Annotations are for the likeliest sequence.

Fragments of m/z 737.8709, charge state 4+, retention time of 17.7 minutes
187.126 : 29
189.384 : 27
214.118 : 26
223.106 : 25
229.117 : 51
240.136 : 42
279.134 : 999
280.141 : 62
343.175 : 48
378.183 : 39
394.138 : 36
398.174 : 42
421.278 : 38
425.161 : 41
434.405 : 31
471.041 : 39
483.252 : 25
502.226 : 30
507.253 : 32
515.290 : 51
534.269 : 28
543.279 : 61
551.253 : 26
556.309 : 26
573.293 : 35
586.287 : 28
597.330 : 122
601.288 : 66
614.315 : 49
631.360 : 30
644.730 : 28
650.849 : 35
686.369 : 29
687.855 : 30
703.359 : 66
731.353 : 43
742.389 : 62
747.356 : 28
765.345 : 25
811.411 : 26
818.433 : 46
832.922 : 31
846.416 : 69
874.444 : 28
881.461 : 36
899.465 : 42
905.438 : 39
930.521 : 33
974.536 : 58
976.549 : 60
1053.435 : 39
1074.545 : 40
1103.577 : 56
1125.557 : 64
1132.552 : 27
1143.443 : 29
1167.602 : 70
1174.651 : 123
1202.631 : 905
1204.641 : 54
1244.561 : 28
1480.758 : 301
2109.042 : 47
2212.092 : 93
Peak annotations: 811.411 y14²⁺; 905.438 y16²⁺; 1103.577 y20²⁺; 614.315 b7
Top hit: LGAGDSIEVPLSSTFTEPGDHQLSVHVR (toss-up, 60%)

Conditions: The sample is from Halobacterium salinarum NRC-1. Sample conditions: strain: NRC-1; material: cell envelope extract; extract: cell envelope proteins, tryptic digest. Proteolysis: trypsin. Data were collected on maXis.